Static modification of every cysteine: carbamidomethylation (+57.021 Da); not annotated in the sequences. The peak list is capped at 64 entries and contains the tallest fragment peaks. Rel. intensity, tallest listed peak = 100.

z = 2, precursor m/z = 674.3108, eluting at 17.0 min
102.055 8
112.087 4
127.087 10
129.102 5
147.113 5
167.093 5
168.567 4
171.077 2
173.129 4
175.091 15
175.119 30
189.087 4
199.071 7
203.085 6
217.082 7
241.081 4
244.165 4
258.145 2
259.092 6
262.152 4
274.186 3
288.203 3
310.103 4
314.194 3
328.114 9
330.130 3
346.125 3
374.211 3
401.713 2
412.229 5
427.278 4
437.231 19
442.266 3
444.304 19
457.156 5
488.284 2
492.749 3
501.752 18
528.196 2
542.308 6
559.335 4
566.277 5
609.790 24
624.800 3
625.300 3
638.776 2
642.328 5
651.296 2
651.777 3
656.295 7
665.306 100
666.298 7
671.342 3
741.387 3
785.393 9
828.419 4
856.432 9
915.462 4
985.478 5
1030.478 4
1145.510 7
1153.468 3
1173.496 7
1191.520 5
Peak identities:
102.055  a1+
112.087  imm R-NH3
175.119  y1+
189.087  a2+
199.071  b2-H2O+
217.082  b2+
241.081  internal EE-H2O
259.092  internal EE
314.194  y2-NH3+
328.114  b3-H2O+
330.130  internal EEA
346.125  b3+
401.713  y6++
427.278  y3-NH3+
437.231  y7++
444.304  y3+
457.156  b4-H2O+
492.749  y8-H2O++
501.752  y8++
528.196  b5-H2O+
542.308  y4-NH3+
559.335  y4+
566.277  y9++
609.790  y10++
665.306  precursor-H2O++
671.342  y5-NH3+
785.393  y6-NH3+
856.432  y7-NH3+
985.478  y8-NH3+
1173.496  b10+
Match: ESEEANEDLRR (0.99)
Precursor mass error: +0.6 ppm
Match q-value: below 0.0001
Protein: Golgin subfamily B member 1 (GOLGB1, Q14789)
Protein positions: 2578-2588
Organism: Homo sapiens
Neutral mass: 1346.607 Da
Probably mixed in: AMDDSSVTEHQK (2+, m/z 674.29): y1+ 147.113, b2+ 203.085, y3+ 412.229, y6+ 741.387, y7+ 828.419, y9+ 1030.478, y10+ 1145.510

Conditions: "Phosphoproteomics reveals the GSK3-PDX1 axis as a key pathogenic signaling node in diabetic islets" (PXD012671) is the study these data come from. Species listed for the study: Homo sapiens and Mus musculus. The sample: material: pancreatic islets. Digestion: trypsin. MS instrument: Q Exactive | fragmentation: HCD.